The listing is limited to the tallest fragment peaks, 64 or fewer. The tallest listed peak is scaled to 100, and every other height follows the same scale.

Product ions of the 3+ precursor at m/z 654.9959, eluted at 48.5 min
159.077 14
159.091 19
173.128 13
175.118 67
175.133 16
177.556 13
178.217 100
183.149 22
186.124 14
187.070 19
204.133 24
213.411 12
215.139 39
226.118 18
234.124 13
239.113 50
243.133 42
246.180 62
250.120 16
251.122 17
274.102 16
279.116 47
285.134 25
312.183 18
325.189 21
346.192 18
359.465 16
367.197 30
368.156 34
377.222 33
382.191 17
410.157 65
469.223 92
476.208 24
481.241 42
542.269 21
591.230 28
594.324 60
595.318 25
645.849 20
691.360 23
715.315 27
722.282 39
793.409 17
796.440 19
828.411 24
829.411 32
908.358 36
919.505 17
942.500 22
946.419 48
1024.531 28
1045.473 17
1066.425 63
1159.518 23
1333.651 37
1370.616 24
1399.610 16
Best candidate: THEIIPINVNNNYEHR
Estimated confidence: 0.99
Runners-up: none found
Elemental formula: C85H131N27O27
Precursor mass error: -2.5 ppm
Intensity explained: 23%
Cleavages seen: 10 of 15
Protein match: Protein sprouty homolog 1 (SPRY1, O43609)
Position in protein: 77-92
Order not fixed by the main ion series: T1-H2, N10-E14
Peak identities: 175.118 y1 | 312.183 y2 | 946.419 y7 | 1045.473 y8 | 1159.518 y9 | 239.113 b2 | 368.156 b3 | 481.241 b4 | 594.324 b5 | 346.192 b6^2+ | 325.189 int(PIN)

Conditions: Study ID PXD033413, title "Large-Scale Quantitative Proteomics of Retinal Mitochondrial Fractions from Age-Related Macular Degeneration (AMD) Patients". The sample analysed here came from Homo sapiens. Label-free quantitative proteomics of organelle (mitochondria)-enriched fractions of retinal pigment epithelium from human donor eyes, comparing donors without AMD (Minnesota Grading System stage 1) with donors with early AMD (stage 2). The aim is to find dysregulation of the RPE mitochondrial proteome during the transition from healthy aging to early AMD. The sample: material: retinal pigment epithelium, organelle-enriched fraction; clinical group: early AMD (Minnesota Grading System stage 2). The proteins underwent trypsin digestion. Note that the instrument was Orbitrap Fusion Lumos.